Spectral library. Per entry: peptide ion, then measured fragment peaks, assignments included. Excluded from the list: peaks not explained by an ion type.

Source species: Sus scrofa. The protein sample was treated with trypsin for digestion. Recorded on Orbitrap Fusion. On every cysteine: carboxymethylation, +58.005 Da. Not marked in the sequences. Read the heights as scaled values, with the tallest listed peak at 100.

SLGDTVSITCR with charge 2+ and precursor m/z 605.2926
173.128	100	a2
175.119	6	y1
201.124	27	b2
256.094	3	int(GDT-H2O)
258.146	5	b3
274.104	6	int(GDT)
355.161	3	b4-H2O
373.173	7	b4
410.209	3	y7-H2O^2
437.182	12	y3
456.212	4	b5-H2O
474.221	4	b5
496.233	3	y9-H2O^2
550.267	8	y4
555.280	5	b6-H2O
573.290	3	b6
596.291	4	parent-H2O^2
637.299	60	y5
642.310	3	b7-H2O
736.367	26	y6
837.415	28	y7
952.442	11	y8
991.450	7	y9-H2O
1009.462	83	y9
Match confidence: 99%

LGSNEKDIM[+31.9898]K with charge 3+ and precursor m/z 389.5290
129.104	100	y1-H2O
130.088	47	y1-NH3
143.119	13	a2
147.114	54	y1
240.136	16	b3-H2O
310.146	86	y2
423.229	37	y3
446.713	17	y7-NH3^2
455.223	14	y7^2
489.729	17	y8-H2O^2
527.255	13	y9^2
538.260	55	y4
666.353	44	y5
777.388	16	y6-H2O
795.397	26	y6
Match confidence: 90%

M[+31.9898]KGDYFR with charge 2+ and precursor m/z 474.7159
112.088	1	R-NH3 immonium
120.082	10	F immonium
136.044	3	a1
136.077	8	Y immonium
158.094	3	y1-NH3
175.121	15	y1
275.109	6	b2-NH3
283.147	2	int(YF-CO)
292.136	15	b2
305.164	6	y2-NH3
311.143	1	int(YF)
322.191	4	y2
331.146	2	b3-H2O
336.124	5	int(GDY)
349.158	3	b3
384.692	5	y6-NH3^2
393.206	7	y6^2
464.187	3	b4
468.229	3	y3-NH3
483.194	1	int(GDYF)
485.256	40	y3
583.263	1	y4-NH3
600.284	10	y4
627.253	2	b5
639.295	1	y5-H2O
640.282	4	y5-NH3
657.306	100	y5
785.403	3	y6
Match confidence: 90%